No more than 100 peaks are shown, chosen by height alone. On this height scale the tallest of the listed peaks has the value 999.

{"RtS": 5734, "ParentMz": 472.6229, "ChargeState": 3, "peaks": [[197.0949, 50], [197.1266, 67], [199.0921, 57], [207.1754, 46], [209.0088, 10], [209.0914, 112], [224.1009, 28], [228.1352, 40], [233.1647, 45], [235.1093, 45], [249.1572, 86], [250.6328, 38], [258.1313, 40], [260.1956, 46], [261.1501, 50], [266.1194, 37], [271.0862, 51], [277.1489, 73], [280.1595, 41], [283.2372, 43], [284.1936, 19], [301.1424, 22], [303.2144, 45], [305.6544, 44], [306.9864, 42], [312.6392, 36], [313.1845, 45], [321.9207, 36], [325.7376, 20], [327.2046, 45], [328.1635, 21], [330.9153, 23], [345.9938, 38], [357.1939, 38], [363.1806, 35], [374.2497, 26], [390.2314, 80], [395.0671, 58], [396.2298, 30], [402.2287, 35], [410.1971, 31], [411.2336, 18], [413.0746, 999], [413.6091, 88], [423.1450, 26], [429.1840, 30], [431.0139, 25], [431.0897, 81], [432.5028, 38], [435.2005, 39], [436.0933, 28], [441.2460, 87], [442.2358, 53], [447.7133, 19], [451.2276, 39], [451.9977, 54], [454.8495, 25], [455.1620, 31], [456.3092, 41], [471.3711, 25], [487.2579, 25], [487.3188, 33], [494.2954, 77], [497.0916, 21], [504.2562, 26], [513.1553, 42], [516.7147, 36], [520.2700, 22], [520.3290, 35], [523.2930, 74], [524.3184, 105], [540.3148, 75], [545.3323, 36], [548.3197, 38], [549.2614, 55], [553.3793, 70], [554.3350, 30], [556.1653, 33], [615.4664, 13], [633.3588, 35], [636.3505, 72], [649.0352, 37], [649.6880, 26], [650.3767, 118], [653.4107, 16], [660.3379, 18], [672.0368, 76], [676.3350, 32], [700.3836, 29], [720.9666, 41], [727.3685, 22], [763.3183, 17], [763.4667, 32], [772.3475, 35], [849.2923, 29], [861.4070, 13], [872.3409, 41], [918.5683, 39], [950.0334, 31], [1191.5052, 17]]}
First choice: VNVNLLIYLLNK
Conf.: probable
Alternatives: none close
Modified residues: none; Molecular formula: C67H114N16O17; Calculated mass: 1414.8548 Da; Bond coverage: 6 of 11; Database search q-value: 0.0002; Precursor neutral mass: 1414.847 Da
Annotation: 650.38 = y(5), 540.31 = b(5), 523.29 = b(5)-17, 197.09 = b(2)-17, 261.15 = y(2), 313.18 = b(3), 633.36 = y(5)-17, 487.32 = y(4), 763.47 = y(6), 410.20 = b(4)-17, 653.41 = b(6)

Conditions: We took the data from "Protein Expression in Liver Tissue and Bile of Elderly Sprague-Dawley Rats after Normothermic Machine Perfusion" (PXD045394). Source species: Rattus norvegicus. The sample: strain: Sprague-Dawley; material: liver tissue. Digestion protease: trypsin. Measurements were performed with impact II as the instrument.